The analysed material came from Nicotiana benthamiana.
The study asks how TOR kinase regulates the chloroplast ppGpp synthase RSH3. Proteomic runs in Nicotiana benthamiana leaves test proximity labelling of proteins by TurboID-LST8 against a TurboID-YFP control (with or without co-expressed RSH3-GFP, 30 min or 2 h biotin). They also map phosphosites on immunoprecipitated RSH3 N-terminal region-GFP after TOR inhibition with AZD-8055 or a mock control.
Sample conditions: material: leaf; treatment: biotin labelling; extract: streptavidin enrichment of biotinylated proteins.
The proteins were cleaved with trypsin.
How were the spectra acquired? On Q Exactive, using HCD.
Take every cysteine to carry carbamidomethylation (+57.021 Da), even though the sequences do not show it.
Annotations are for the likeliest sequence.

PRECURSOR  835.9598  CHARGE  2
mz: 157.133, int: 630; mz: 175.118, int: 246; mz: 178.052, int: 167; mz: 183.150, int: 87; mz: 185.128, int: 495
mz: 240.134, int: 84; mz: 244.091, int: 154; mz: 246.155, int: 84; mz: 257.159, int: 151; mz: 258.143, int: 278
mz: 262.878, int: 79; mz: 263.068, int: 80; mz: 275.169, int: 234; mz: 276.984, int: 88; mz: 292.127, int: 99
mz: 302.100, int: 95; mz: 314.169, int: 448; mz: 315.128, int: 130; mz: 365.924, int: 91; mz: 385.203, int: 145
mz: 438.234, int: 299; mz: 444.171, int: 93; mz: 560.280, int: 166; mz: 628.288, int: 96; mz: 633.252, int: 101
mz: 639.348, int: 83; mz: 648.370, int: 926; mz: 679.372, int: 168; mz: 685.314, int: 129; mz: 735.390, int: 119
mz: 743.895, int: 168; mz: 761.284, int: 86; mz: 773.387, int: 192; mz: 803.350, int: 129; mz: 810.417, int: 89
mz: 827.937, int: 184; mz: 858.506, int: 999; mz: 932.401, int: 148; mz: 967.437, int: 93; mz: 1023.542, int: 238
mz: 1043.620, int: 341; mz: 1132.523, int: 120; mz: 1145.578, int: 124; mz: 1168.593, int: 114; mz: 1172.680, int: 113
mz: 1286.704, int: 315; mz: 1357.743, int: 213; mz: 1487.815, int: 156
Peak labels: 858.506 is y7, 648.370 is y5, 157.133 is a2, 185.128 is b2, 314.169 is b3, 1043.620 is y9, 1286.704 is y11, 438.234 is y3, 258.143 is y2-NH3, 1023.542 is b10, 275.169 is y2, 1357.743 is y12, 743.895 is y13^2, 679.372 is y12^2, 244.091 is NE internal, 257.159 is y2-H2O, 385.203 is b4, 315.128 is EAN internal, 685.314 is b7, 735.390 is y13-NH3^2, 1172.680 is y10, 292.127 is YQ internal, 628.288 is b6, 444.171 is EANE internal
Peptide matches:
  AIEANEGKPLPLYQK 0.99
Modified residues: none
Elemental formula: C76H123N19O23
Calculated mass: 1669.9039 Da
Intensity explained: 71%
Neutral mass: 1669.905 Da
Stretches of unproven order: A1-I2, P9-L10, P11-L12, Q14-K15